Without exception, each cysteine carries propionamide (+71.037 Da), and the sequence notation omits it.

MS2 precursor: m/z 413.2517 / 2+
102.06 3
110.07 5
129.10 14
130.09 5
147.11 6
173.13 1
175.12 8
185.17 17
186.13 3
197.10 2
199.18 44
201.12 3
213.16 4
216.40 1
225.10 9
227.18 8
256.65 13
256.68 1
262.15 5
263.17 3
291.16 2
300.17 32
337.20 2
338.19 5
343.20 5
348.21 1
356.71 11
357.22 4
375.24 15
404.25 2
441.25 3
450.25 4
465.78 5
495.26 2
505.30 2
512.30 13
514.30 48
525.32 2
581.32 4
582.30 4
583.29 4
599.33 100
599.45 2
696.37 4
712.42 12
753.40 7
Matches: {"LISHISR": "confident, 99%"}
Precursor mass error: +2.4 ppm
Share of listed intensity explained: 67%
Neutral mass: 824.489 Da
Stretches of unproven order: none
Interpreted peaks:
102.06 3 unknown
110.07 5 imm. H
129.10 14 unknown
130.09 5 unknown
147.11 6 unknown
173.13 1 int IS-CO
175.12 8 y1
185.17 17 unknown
186.13 3 unknown
197.10 2 int SH-CO
199.18 44 a2
201.12 3 int IS
213.16 4 unknown
216.40 1 unknown
225.10 9 int SH
227.18 8 b2
256.65 13 y4^2+
256.68 1 unknown
262.15 5 y2
263.17 3 unknown
291.16 2 y5-H2O^2+
300.17 32 y5^2+
337.20 2 unknown
338.19 5 int ISH
343.20 5 unknown
348.21 1 unknown
356.71 11 y6^2+
357.22 4 unknown
375.24 15 y3
404.25 2 precursor-H2O^2+
441.25 3 unknown
450.25 4 unknown
465.78 5 unknown
495.26 2 y4-NH3
505.30 2 unknown
512.30 13 y4
514.30 48 unknown
525.32 2 unknown
581.32 4 y5-H2O
582.30 4 y5-NH3
583.29 4 unknown
599.33 100 y5
599.45 2 unknown
696.37 4 unknown
712.42 12 y6
753.40 7 unknown

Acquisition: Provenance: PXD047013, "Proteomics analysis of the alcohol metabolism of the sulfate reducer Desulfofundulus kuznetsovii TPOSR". Sample organism: Desulfofundulus sp. TPOSR. The sample: strain: TPOSR (DSM 110707); genome: GCF_011393055.1; material: cells; treatment: lactate (20 mM) as electron donor; time: mid-exponential phase. Cleaved with trypsin. Note that the data were acquired on Orbitrap Exploris 480 with HCD fragmentation.